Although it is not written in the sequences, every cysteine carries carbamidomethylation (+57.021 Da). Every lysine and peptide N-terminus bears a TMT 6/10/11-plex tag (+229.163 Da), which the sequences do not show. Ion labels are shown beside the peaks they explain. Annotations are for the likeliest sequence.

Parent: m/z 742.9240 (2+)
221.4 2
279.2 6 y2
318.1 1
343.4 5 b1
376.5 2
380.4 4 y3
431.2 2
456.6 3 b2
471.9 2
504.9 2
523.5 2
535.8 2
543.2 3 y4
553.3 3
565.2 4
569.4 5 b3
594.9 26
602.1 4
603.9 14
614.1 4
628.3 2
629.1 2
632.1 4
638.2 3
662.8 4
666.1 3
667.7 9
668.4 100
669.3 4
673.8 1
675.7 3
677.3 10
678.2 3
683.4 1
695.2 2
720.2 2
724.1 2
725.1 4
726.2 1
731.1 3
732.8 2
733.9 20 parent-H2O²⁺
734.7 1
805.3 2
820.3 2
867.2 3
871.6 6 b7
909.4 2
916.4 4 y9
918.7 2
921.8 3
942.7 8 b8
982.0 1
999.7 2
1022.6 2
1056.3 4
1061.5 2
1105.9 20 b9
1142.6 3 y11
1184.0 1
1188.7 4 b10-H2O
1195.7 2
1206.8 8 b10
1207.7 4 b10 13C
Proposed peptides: {"LLIGGGMAYTFL": 0.99}
Modified residues: only the fixed ones
Formula: C68[13C]4H114N13[15N]O17S
Share of listed intensity explained: 28%
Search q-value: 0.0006
Species: Paratrimastix pyriformis
Measured neutral mass: 1483.833 Da

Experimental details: The sample under study is from Paratrimastix pyriformis. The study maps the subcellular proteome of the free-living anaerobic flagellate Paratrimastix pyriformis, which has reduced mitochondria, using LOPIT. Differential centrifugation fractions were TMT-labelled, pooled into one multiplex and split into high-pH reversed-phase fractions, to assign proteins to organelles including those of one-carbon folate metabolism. Recorded for this sample: material: cells; tmt channels: differential centrifugation subcellular fractions (LOPIT). The protease here was trypsin. MS/MS on Orbitrap Fusion, fragmentation by CID. Expect fragment mass errors of up to 0.5 m/z.